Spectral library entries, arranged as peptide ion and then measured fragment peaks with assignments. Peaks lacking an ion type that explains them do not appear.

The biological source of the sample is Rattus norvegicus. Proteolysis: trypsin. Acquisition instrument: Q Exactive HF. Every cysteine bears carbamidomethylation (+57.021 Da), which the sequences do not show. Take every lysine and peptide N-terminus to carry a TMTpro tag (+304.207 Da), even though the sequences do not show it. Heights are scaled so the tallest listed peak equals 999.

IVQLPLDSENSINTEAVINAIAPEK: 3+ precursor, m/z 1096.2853
216.098	49	int NT
228.134	22	int VQ
299.171	55	int INA
302.135	21	int TEA
305.214	36	cleaved tag
326.171	35	int PLD
390.304	28	a1
398.240	21	int AVIN
416.178	47	int NTEA
418.299	122	b1
451.320	141	y1
517.367	93	b2
580.362	38	y2
645.426	218	b3
656.289	24	int PLDSEN
677.415	999	y3
730.515	38	a4
748.453	541	y4
758.510	719	b4
855.562	21	b5
861.536	172	y5
932.573	78	y6
968.646	138	b6
1046.618	122	y7
1083.674	181	b7
1159.701	91	y8
1170.705	83	b8
1258.770	23	y9
1281.736	35	b9-H2O
1299.749	122	b9
1413.792	104	b10
1482.814	211	b11-H2O
1500.823	292	b11
1595.896	134	b12-H2O
1613.908	142	b12
1727.949	43	b13
1810.983	105	b14-H2O
1828.997	122	b14
1940.025	53	b15-H2O
2011.058	83	b16-H2O
2029.082	37	b16
2110.128	20	b17-H2O
2408.291	31	b20-H2O
2426.310	96	b20
Est. probability: 0.99